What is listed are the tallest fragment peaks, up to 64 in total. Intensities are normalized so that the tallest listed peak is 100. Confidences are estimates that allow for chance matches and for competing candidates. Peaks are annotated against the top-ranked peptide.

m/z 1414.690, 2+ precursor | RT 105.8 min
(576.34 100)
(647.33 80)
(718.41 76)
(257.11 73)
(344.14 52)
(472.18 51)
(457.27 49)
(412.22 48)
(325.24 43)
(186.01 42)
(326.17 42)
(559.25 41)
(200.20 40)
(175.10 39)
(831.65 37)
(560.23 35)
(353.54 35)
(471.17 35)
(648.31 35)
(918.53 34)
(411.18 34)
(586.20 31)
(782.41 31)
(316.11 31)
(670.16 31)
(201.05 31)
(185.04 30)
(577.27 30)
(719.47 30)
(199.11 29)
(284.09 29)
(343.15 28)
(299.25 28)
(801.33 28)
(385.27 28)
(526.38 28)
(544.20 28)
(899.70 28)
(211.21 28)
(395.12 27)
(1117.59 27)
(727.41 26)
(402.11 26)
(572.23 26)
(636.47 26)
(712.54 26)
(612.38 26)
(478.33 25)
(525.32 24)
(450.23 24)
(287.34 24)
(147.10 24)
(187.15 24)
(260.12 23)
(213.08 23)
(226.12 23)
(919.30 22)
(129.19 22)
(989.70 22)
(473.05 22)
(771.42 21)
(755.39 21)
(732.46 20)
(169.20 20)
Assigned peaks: y1 +K (147.10); y6 (576.34); y7 +A (647.33); y8 +A (718.41); y9 +L (831.65); y10 +S (918.53); y11 +A (989.70); y12 +Q (1117.59); b2 +AN (186.01); b3 +A (257.11); b5 +LS (457.27); y1-H2O (129.19); b2-NH3 (169.20); b8-H2O (782.41); a6 (526.38); y6 13C (577.27); y7 13C (648.31); y8 13C (719.47)
Putative IDs: {"ANALSPDMQAAINDALDQASLAAGSGEVK": "highly likely"}
Chemical formula: C117H194N34O45S; Matched intensity: 35%; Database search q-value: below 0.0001; From protein: Enoyl-CoA hydratase EchA3 (echA3, I7G5A7); Protein positions: 23-51; Protein's organism: Mycolicibacterium smegmatis; Neutral mass: 2827.365 Da; Order not fixed by the main ion series: A1-N2, L4-S5, P6-D17, G24-V28

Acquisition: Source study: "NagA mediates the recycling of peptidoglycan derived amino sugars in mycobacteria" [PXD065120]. The sample material stems from Mycolicibacterium smegmatis. Sample conditions: material: whole cells; medium: Middlebrook 7H9; time: mid-exponential phase (OD600 0.8); genotype: nagA deletion mutant. Digestion was done with trypsin. Measurements were performed with Orbitrap Fusion as the instrument. Fragments were measured at unit resolution, so match them within 0.5 m/z.